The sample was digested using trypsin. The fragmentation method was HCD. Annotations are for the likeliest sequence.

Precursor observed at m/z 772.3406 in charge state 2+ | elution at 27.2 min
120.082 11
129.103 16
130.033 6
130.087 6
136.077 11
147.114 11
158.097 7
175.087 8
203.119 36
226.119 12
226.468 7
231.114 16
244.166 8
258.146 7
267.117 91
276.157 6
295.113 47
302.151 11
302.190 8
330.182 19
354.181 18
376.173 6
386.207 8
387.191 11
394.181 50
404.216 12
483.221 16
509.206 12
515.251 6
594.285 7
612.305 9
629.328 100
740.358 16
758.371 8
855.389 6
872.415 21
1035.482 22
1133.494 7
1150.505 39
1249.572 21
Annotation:
147.114: y1
276.157: y2
404.216: y3
629.328: y5
758.371: y6
872.415: y7
1035.482: y8
1150.505: y9
1249.572: y10
295.113: b2
394.181: b3
509.206: b4
129.103: y1-18
130.087: y1-17
258.146: y2-18
386.207: y3-18
387.191: y3-17
515.251: y4-17
612.305: y5-17
740.358: y6-18
855.389: y7-17
231.114: b2-64
330.182: b3-64
376.173: b3-18
267.117: a2
226.119: int PQ
354.181: int PQQ
483.221: int EPQQ
120.082: imm(F)
136.077: imm(Y)
ID: M(+15.99)FVDYNEPQQEK (prob. 99%)
Modified residues: oxidation on M1 | Elemental formula: C67H98N16O24S | Calculated monoisotopic mass: 1542.6661 Da | Mass error: +0.4 ppm | Bonds covered: 9 of 11 | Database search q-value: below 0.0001 | Precursor neutral mass: 1542.667 Da | Order taken from the database: M1-F2, P8-Q9